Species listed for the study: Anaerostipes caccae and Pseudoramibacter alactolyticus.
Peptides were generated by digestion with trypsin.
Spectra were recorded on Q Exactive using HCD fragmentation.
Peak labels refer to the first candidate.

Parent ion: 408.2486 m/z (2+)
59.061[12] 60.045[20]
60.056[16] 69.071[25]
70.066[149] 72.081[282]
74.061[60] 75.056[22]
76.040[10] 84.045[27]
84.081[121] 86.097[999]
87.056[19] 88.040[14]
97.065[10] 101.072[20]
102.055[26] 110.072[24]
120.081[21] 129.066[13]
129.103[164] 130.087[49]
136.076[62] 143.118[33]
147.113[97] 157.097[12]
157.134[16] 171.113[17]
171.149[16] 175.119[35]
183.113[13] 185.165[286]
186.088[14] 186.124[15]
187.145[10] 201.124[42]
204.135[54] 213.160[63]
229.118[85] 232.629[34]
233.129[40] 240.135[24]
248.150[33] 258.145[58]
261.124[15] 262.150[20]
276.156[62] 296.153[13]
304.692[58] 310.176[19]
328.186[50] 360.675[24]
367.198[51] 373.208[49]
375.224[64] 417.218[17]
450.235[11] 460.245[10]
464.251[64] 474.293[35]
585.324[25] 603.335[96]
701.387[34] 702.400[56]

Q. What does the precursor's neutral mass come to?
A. 814.483 Da, the result of (m/z minus 1.00728) times 2.

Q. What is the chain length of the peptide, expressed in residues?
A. Residues: 7.

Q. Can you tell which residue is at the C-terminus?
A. Lysine [K].

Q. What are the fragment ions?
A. {"147.113": "y1", "276.156": "y2", "375.224": "y3", "474.293": "y4", "603.335": "y5", "702.400": "y6", "213.160": "b2", "129.103": "y1-H2O", "130.087": "y1-NH3", "258.145": "y2-H2O", "585.324": "y5-H2O", "185.165": "a2", "201.124": "int(VE-CO)", "229.118": "int(VE)", "310.176": "int(VEV-H2O)", "328.186": "int(VEV)", "72.081": "immonium V", "84.045": "immonium E-H2O", "84.081": "immonium K-NH3", "86.097": "immonium L/I", "102.055": "immonium E"}

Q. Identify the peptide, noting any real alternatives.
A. LVEVVEK (high)

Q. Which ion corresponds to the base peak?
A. What appears at m/z 86.097 is immonium L/I, namely the immonium ion of leucine or isoleucine.